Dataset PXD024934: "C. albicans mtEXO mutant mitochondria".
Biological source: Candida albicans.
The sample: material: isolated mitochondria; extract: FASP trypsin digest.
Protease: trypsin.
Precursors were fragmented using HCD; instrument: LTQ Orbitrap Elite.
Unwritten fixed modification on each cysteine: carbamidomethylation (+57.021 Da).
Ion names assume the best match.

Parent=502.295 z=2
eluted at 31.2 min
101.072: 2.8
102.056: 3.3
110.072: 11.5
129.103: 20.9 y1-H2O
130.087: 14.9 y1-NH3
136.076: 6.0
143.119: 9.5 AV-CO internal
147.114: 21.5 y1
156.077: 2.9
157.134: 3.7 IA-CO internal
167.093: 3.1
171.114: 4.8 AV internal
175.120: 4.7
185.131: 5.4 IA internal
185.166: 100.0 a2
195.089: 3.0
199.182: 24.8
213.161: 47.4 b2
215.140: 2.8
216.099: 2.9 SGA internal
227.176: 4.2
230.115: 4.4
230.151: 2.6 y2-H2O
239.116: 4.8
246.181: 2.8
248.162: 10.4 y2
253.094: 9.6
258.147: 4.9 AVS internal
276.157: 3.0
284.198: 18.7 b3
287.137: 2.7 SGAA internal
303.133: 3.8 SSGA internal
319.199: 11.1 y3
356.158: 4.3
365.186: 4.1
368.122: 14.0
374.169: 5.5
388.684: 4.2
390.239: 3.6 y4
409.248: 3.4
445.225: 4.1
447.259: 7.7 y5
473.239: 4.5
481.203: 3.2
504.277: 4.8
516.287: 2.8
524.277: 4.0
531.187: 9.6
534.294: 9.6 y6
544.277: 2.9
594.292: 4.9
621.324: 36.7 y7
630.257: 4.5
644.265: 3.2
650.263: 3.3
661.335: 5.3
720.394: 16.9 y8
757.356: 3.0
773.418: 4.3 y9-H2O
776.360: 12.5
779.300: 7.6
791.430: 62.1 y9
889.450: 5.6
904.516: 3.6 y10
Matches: {"VIAVSSGAATK": "99%"}
Theoretical neutral mass: 1002.5710 Da; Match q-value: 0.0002; Protein: Sepiapterin reductase family protein (CAALFM_C104430CA, A0A1D8PDA0); Protein positions: 132-142; Protein's organism: Candida albicans; Measured neutral mass: 1002.575 Da